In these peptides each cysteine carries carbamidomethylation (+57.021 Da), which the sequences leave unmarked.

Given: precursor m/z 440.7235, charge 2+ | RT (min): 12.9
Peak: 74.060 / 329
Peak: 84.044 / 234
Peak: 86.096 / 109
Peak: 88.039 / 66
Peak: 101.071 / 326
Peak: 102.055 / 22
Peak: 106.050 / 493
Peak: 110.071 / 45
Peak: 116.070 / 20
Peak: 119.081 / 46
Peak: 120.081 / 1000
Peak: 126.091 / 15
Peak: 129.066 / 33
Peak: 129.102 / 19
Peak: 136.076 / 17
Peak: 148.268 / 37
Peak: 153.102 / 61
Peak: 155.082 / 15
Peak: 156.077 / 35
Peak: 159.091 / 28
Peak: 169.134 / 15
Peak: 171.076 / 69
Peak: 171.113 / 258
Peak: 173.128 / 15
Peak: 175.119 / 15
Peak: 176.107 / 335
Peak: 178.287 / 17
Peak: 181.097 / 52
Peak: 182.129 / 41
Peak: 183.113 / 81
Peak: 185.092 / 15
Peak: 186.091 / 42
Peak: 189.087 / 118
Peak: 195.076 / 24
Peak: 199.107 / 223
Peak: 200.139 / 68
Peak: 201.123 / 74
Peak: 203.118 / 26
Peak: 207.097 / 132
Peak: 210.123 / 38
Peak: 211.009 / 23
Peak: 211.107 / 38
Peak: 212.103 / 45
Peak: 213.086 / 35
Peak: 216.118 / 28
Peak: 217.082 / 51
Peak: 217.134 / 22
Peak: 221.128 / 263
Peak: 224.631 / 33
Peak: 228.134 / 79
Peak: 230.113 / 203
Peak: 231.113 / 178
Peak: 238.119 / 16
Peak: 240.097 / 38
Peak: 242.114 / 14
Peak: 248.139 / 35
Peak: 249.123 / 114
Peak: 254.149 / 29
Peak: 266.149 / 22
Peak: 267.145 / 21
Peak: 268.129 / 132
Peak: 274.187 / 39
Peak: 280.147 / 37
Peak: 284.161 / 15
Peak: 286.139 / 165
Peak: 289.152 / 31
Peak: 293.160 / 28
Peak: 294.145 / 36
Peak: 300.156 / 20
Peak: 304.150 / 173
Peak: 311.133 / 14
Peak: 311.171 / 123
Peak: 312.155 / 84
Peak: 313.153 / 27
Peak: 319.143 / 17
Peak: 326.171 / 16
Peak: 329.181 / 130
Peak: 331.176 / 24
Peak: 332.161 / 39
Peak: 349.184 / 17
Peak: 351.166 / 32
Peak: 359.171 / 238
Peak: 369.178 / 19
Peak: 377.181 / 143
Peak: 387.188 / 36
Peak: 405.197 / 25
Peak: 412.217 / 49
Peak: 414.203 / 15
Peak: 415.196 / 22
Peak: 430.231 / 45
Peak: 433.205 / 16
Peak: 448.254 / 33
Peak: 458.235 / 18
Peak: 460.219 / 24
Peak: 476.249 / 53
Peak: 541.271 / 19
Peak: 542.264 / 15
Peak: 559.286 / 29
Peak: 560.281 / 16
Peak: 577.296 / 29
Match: FTQVTPTS
Est. probability: 0.99
Not ruled out: none
Elemental formula: C39H61N9O14; Calculated monoisotopic mass: 879.4338 Da; Matched intensity: 71%; Bonds covered: 6 of 7; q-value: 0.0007; Neutral mass: 879.432 Da
Annotation:
120.08,Imm-F
106.05,y1
74.06,Imm-T
101.07,Imm-Q
221.13,a2
171.11,int(TP-CO)
359.17,b3-H2O
84.04,Imm-Q-NH3
199.11,int(TP)
230.11,int(TQ)
231.11,b2-H2O
304.15,y3
286.14,y3-H2O
377.18,b3
207.10,y2
329.18,int(TQV)
311.17,int(TQV-H2O)
189.09,y2-H2O
249.12,b2
183.11,int(VT-H2O)
228.13,int(QV)
201.12,int(VT)
200.14,int(QV-CO)
88.04,y1-H2O
476.25,b4
181.10,int(TP-H2O)
430.23,int(TQVT)
212.10,int(TQ-H2O)
387.19,y4-H2O
448.25,a4
577.30,b5
559.29,b5-H2O
405.20,y4
300.16,int(TPT)
458.24,b4-H2O
349.18,a3
173.13,int(VT-CO)

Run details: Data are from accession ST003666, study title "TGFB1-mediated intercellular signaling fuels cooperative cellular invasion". The sample comes from Homo sapiens. Sample conditions: material: conditioned medium; strain: leader subpopulation. The digesting enzyme was trypsin. MS/MS on Thermo Orbitrap Fusion Lumos Tribrid, fragmentation by HCD.